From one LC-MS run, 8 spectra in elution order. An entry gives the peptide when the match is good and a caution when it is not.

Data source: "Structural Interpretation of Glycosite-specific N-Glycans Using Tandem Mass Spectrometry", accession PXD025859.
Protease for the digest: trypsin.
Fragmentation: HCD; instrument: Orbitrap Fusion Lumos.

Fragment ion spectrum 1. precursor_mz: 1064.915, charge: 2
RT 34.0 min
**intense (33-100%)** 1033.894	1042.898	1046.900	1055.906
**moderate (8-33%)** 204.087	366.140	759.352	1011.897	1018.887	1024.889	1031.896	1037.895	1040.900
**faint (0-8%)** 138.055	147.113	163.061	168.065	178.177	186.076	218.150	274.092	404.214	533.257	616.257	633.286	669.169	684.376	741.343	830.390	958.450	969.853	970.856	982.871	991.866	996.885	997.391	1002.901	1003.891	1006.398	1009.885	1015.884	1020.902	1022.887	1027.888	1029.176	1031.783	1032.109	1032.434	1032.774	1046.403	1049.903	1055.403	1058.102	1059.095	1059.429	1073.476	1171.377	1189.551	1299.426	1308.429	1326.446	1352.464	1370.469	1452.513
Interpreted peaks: [(147.113, "y1"), (218.150, "y2"), (404.214, "y4"), (533.257, "y5"), (759.352, "y7"), (830.390, "y8"), (958.450, "y10"), (1073.476, "y11"), (669.169, "b7"), (1171.377, "b13"), (1299.426, "b15"), (1370.469, "b16"), (741.343, "y7-H2O"), (1352.464, "b16-H2O"), (1055.906, "prec-H2O++")]
Possible identities:
1) AGEASAESTGAADGAAPEEGEAK with an iron(III) ion in place of three protons (+52.911 Da) (unlocalised): 0.40

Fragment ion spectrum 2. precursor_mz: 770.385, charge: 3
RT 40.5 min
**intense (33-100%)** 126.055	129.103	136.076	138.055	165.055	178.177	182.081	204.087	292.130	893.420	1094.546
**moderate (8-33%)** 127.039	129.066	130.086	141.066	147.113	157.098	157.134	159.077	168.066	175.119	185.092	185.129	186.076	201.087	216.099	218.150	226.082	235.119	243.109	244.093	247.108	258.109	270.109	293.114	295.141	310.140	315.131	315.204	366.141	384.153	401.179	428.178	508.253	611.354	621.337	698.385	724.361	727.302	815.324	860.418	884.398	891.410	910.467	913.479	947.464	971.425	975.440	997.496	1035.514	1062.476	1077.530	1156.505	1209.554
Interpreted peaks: [(147.113, "y1"), (218.150, "y2"), (860.418, "y10"), (975.440, "y11"), (1209.554, "y13"), (185.129, "b2"), (508.253, "b5"), (621.337, "b6"), (129.103, "y1-H2O"), (130.086, "y1-NH3"), (157.134, "a2")]
Possible identities:
1) ALADHLLHTQPHDGAAAGDAEAK: 0.90
Calculated mass: 2308.1196 Da
Specificity: one end was not made by the enzyme

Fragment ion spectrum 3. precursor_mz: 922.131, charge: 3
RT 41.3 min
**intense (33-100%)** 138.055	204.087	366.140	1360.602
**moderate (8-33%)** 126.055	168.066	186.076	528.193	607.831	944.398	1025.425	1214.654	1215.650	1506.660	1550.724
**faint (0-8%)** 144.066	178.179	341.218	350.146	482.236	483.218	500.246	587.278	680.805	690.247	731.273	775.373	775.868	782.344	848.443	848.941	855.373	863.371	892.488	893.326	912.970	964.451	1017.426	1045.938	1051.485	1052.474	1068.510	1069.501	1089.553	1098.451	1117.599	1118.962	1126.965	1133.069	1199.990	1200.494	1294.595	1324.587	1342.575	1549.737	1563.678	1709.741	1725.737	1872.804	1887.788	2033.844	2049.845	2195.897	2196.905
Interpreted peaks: [(341.218, "y3"), (892.488, "y8"), (1117.599, "y10"), (1214.654, "y11"), (607.831, "y11++"), (848.443, "y15++"), (912.970, "y16++"), (1089.553, "y19++"), (1133.069, "y20++"), (500.246, "b6"), (587.278, "b7"), (1069.501, "b11"), (1294.595, "b13"), (1550.724, "b15"), (482.236, "b6-H2O"), (483.218, "b6-NH3"), (1051.485, "b11-H2O"), (1052.474, "b11-NH3"), (848.941, "y15++ iso1"), (1215.650, "y11 iso1")]
Possible identities:
1) GSGVAQSPQQQ(deam)PQQQPPQPQQPTPPK: 0.35
2) GSGVAQSPQQQPQ(deam)QQPPQPQQPTPPK: 0.20
3) GSGVAQSPQ(deam)QQPQQQPPQPQQPTPPK: 0.10
4) GSGVAQSPQQQPQQQ(deam)PPQPQQPTPPK: 0.10

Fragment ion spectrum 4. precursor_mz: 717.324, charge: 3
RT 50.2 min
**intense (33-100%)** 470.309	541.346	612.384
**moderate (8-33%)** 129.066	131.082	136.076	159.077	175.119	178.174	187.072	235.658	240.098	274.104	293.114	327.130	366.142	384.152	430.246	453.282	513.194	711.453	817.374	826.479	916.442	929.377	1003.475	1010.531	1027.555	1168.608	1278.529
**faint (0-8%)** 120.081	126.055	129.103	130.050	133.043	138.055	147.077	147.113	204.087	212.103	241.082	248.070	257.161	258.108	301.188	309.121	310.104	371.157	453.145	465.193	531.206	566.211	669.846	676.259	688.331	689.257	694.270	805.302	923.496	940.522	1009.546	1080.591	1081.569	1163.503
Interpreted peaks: no ion series assigned
Possible identities: not identified

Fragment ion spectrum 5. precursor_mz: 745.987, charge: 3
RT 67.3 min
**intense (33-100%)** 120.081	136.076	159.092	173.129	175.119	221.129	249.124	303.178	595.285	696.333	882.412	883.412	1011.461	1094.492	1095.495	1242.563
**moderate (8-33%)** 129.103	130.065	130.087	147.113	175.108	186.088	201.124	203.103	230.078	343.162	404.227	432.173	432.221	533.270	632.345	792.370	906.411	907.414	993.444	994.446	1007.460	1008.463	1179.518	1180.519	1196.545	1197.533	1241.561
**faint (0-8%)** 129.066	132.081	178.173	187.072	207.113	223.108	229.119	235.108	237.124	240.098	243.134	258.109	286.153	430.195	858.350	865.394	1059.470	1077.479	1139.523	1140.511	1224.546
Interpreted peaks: [(175.119, "y1"), (303.178, "y2"), (432.221, "y3"), (595.285, "y4"), (696.333, "y5"), (882.412, "y6"), (1011.461, "y7"), (1139.523, "y8"), (1196.545, "y9"), (203.103, "b2"), (432.173, "b4"), (286.153, "y2-NH3"), (865.394, "y6-NH3"), (993.444, "y7-H2O"), (1179.518, "y9-NH3"), (858.350, "b8-H2O"), (175.108, "a2"), (186.088, "internal GQ"), (201.124, "internal DL-CO"), (229.119, "internal DL"), (230.078, "internal ND"), (240.098, "internal QE-H2O"), (243.134, "internal LE"), (258.109, "internal QE"), (343.162, "internal NDL"), (136.076, "imm. Y"), (159.092, "imm. W"), (883.412, "y6 iso1"), (994.446, "y7-H2O iso1"), (1180.519, "y9-NH3 iso1")]
Possible identities:
1) TTNDLEDSYGQEWTYEQR via the M+1 peak: 0.70
2) TTNDLEDSYGQ(deam)EWTYEQR: 0.15

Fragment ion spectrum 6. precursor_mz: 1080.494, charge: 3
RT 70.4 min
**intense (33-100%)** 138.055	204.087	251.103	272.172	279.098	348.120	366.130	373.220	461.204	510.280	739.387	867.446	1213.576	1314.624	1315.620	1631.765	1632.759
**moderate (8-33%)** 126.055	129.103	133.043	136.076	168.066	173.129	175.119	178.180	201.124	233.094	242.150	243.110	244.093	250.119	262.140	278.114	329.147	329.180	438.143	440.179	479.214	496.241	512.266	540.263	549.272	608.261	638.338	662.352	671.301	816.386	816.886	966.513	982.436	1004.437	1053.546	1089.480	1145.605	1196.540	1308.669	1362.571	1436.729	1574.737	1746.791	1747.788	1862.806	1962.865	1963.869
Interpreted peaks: [(175.119, "y1"), (272.172, "y2"), (373.220, "y3"), (510.280, "y4"), (638.338, "y5"), (739.387, "y6"), (867.446, "y7"), (966.513, "y8"), (1053.546, "y9"), (1213.576, "y10"), (1314.624, "y11"), (1574.737, "y13"), (1631.765, "y14"), (816.386, "y14++"), (1746.791, "y15"), (1962.865, "y17"), (279.098, "b2"), (366.130, "b3"), (479.214, "b4"), (608.261, "b5"), (1196.540, "y10-NH3"), (348.120, "b3-H2O"), (461.204, "b4-H2O"), (251.103, "a2"), (173.129, "internal SL-CO"), (201.124, "internal SL"), (242.150, "internal IQ"), (243.110, "internal QN"), (329.147, "internal NVD"), (329.180, "internal VQT"), (133.043, "imm. C(cam)"), (136.076, "imm. Y"), (816.886, "y14++ iso1"), (1315.620, "y11 iso1"), (1632.759, "y14 iso1"), (1747.788, "y15 iso1"), (1963.869, "y17 iso1")]
Possible identities:
1) DYSLQ(deam)IQNVDVTDDGPYTC(cam)SVQTQHTPR via the M+1 peak: 0.65
2) DYSLQ(deam)IQN(deam)VDVTDDGPYTC(cam)SVQTQHTPR: 0.10
3) DYSLQ(deam)IQ(deam)NVDVTDDGPYTC(cam)SVQTQHTPR: 0.05

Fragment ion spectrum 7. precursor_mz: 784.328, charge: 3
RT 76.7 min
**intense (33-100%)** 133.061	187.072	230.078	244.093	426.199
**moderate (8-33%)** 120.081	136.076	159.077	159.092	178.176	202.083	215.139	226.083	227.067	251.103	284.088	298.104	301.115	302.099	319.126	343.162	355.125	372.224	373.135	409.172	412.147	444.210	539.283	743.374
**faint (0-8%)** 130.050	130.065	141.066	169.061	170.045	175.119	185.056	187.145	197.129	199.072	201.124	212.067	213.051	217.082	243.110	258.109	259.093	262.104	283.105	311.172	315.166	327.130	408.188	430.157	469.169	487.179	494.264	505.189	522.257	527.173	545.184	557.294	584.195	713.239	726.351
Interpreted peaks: [(133.061, "y1"), (262.104, "y2"), (319.126, "y3"), (505.189, "y5"), (230.078, "b2"), (343.162, "b3"), (444.210, "b4"), (557.294, "b5"), (743.374, "b6"), (244.093, "y2-H2O"), (301.115, "y3-H2O"), (302.099, "y3-NH3"), (430.157, "y4-H2O"), (487.179, "y5-H2O"), (212.067, "b2-H2O"), (213.051, "b2-NH3"), (426.199, "b4-H2O"), (539.283, "b5-H2O"), (726.351, "b6-NH3"), (202.083, "a2"), (315.166, "a3"), (159.077, "internal EG-CO"), (169.061, "internal EG-H2O"), (187.072, "internal EG"), (187.145, "internal LT-CO"), (197.129, "internal LT-H2O"), (199.072, "internal SE-H2O"), (215.139, "internal LT"), (217.082, "internal SE"), (243.110, "internal NQ"), (258.109, "internal AGE"), (373.135, "internal EGDA"), (159.092, "imm. W")]
Possible identities:
1) DNLTLWTSENQGDEGDAGEGEN: 0.90
Calculated mass: 2349.9469 Da

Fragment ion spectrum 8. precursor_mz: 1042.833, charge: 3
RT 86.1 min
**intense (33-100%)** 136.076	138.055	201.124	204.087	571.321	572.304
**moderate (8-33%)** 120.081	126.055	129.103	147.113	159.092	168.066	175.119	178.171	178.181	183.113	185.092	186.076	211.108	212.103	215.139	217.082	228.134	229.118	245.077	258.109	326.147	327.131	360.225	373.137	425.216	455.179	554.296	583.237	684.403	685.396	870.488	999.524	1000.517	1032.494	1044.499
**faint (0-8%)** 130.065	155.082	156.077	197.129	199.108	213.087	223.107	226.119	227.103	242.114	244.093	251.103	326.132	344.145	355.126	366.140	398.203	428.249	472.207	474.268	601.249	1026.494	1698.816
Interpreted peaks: [(147.113, "y1"), (360.225, "y3"), (474.268, "y4"), (571.321, "y5"), (684.403, "y6"), (870.488, "y7"), (999.524, "y8"), (229.118, "b2"), (344.145, "b3"), (601.249, "b5"), (129.103, "y1-H2O"), (554.296, "y5-NH3"), (211.108, "b2-H2O"), (326.132, "b3-H2O"), (455.179, "b4-H2O"), (583.237, "b5-H2O"), (201.124, "a2"), (326.147, "internal PNN"), (355.126, "internal DEQ-H2O"), (373.137, "internal DEQ"), (425.216, "internal PNNV"), (472.207, "internal VDEQ"), (120.081, "imm. F"), (136.076, "imm. Y"), (159.092, "imm. W")]
Possible identities:
1) EVDEQMLN(deam)VQNKN(deam)SSYFVEWIPNNVK: 0.15
2) EVDEQMLN(deam)VQN(deam)KNSSYFVEWIPNNVK: 0.15
3) EVDEQMLNVQN(deam)KN(deam)SSYFVEWIPNNVK: 0.15
4) EVDEQMLN(deam)VQ(deam)NKNSSYFVEWIPNNVK: 0.10